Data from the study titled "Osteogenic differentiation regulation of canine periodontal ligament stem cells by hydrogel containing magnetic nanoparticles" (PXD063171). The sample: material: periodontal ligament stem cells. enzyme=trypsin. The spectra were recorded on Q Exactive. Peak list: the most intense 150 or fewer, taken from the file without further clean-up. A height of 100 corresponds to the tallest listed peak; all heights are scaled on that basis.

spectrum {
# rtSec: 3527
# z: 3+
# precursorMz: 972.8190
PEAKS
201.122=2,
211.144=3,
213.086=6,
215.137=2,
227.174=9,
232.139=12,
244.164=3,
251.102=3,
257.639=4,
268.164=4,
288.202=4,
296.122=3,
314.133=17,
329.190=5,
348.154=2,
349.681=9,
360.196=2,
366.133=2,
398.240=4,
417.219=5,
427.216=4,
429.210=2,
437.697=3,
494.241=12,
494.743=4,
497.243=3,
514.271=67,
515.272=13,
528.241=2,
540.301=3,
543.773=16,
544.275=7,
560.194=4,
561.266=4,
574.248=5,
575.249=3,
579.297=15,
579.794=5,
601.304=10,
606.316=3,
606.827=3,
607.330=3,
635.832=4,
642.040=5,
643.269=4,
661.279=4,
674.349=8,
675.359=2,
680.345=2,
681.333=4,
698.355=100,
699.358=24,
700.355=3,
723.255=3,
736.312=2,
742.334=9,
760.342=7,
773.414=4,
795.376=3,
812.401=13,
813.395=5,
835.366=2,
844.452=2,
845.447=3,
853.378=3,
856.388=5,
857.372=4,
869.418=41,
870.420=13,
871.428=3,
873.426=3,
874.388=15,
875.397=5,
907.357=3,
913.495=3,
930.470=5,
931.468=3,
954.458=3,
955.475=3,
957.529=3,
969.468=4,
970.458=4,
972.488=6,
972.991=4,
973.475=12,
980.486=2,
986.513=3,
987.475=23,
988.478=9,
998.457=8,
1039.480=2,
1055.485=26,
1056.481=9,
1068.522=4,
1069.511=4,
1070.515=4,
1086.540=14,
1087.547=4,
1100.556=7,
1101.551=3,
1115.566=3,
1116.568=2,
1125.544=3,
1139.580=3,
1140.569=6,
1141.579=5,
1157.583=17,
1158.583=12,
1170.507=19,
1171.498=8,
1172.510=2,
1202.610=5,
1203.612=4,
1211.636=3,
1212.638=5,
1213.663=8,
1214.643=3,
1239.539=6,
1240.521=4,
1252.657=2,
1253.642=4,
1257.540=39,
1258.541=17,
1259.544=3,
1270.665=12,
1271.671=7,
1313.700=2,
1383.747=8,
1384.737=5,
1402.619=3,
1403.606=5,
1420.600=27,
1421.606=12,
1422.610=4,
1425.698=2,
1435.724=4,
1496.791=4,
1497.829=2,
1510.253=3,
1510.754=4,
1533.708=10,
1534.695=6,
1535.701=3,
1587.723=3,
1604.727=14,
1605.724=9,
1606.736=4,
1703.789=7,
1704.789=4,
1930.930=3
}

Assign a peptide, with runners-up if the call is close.
#1 LIPDTPYSVNIVALYSDGEGNPSPGQGR (very high, 99%)

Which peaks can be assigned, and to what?
- 211.144: int. IP
- 213.086: int. PD
- 227.174: b2+
- 232.139: y2+
- 251.102: int. YS
- 257.639: y5++
- 296.122: int. PDT-H2O
- 314.133: int. PDT
- 348.154: int. PYS
- 349.681: y7++
- 360.196: y3+
- 398.240: int. NIVA
- 417.219: y4+
- 427.216: int. IPDT
- 497.243: y5-NH3+
- 514.271: y5+
- 515.272: y5+ iso1
- 528.241: y11++
- 540.301: b5+
- 561.266: int. PYSVN
- 574.248: int. PDTPY
- 575.249: int. PDTPY iso1
- 601.304: y6+
- 661.279: int. PDTPYS
- 674.349: int. PYSVNI
- 680.345: y7-H2O+
- 681.333: y7-NH3+
- 698.355: y7+
- 699.358: y7+ iso1
- 700.355: y7+ iso2
- 795.376: y8-NH3+
- 812.401: y8+
- 869.418: y9+
- 870.420: y9+ iso1
- 871.428: y9+ iso2
- 986.513: b9+
- 998.457: y10+
- 1055.485: y11+
- 1056.481: y11+ iso1
- 1100.556: b10+
- 1101.551: b10+ iso1
- 1170.507: y12+
- 1239.539: y13-H2O+
- 1240.521: y13-NH3+
- 1257.540: y13+
- 1258.541: y13+ iso1
- 1259.544: y13+ iso2
- 1383.747: b13+
- 1420.600: y14+
- 1421.606: y14+ iso1
- 1422.610: y14+ iso2
- 1604.727: y16+
- 1605.724: y16+ iso1
- 1606.736: y16+ iso2
- 1703.789: y17+
- 1704.789: y17+ iso1
- 1930.930: y19+